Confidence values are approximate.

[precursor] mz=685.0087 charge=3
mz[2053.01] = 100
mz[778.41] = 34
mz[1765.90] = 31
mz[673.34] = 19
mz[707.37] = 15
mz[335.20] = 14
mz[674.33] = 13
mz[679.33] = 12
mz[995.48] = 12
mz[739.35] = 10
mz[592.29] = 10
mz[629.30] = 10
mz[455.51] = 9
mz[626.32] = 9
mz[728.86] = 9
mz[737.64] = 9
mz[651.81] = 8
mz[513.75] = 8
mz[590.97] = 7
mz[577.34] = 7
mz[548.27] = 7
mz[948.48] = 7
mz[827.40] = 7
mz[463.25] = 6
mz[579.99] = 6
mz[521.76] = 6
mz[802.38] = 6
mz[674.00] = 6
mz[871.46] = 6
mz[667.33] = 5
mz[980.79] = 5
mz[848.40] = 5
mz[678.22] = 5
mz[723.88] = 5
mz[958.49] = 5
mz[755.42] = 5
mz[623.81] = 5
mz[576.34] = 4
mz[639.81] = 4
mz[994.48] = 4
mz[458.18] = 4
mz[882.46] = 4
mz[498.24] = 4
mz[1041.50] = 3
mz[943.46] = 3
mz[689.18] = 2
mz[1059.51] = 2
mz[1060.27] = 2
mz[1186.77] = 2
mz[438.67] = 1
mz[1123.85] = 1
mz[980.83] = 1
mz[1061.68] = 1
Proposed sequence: SAELNKEVSTN[+0.9840]TAMIQTSK
Match probability: 95%
Elemental formula: C84H145N23O34S; Explained intensity: 57%; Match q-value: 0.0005; Precursor neutral mass: 2052.004 Da; Residues the ladder does not order: S1-E3, L4-V8, N11-T12, T17-K19
Peak assignments:
ion	m/z
y3	335.20
y4	463.25
y5	576.34
y6	707.37
y7	778.41
y9	994.48
y10++	548.27
y16	1765.90
b8	871.46
b9	958.49
b10	1059.51
b14++	739.35
b6-NH3	626.32
b10-H2O	1041.50
b10-NH3++	521.76
b12-H2O++	629.30
precursor-NH3+++	679.33
precursor	2053.01

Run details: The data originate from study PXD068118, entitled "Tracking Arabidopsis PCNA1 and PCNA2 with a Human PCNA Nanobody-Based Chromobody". Taxon: Arabidopsis thaliana. Sample conditions: material: flower buds; treatment: pull-down with RFP-Trap; extract: formaldehyde cross-linked RFP-Trap immunoprecipitate. The sample was digested using trypsin. Spectrometer: timsTOF Pro 2.